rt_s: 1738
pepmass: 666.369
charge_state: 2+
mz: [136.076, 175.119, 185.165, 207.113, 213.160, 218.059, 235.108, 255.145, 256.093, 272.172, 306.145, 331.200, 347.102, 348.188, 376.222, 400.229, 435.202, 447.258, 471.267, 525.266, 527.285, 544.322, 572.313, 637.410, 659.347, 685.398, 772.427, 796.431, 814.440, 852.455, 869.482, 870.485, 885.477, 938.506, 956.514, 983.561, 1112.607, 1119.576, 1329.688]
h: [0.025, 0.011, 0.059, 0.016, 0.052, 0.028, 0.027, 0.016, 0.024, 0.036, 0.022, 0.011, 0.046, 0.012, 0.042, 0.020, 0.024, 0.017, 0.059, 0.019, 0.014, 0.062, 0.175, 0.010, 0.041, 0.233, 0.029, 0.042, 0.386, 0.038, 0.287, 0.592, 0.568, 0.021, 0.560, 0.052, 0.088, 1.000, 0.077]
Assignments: 175.119 [y1+ +R]; 272.172 [y2+ +P]; 400.229 [y3+ +Q]; 471.267 [y4+ +A]; 572.313 [y5+ +T]; 685.398 [y6+ +L]; 814.440 [y7+ +E]; 885.477 [y8+ +A]; 956.514 [y9+ +A]; 1119.576 [y10+ +Y]; 213.160 [b2+ +VI]; 376.222 [b3+ +Y]; 447.258 [b4+ +A]; 255.145 [y2-NH3+]; 796.431 [y7-H2O+]; 938.506 [y9-H2O+]; 185.165 [a2+]; 207.113 [int YA-CO]; 235.108 [int YA]; 306.145 [int YAA]; 348.188 [int IYA]; 136.076 [imm. Y]
Best match: VIYAAELTAQPR
Match confidence: very strong
Competing matches: n/a
Chemical formula: C60H98N16O18; Calculated mass: 1330.7245 Da; Matched intensity: 70%; Protein match: Elongation factor Tu, chloroplastic (CHLRE_12g516200v5, A8JHX9); Location: 715-726; Taxon: Chlamydomonas reinhardtii
Further peaks fit a co-eluting peptide: GC[+57.0215]ELPLDQAVAR, charge 2, m/z 664.83; its peaks: 218.059 [b2+]; 347.102 [b3+]; 544.322 [y5+]; 659.347 [y6+]; 772.427 [y7+]; 869.482 [y8+]

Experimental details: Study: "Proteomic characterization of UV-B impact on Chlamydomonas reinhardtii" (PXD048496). Source organism: Chlamydomonas reinhardtii. Experimental condition: material: cells, membrane-enriched pellet; treatment: control (UV-B blocked); time: 16 h; medium: High Salt Medium. Proteolysis: trypsin. What were the spectra measured on? Q Exactive HF.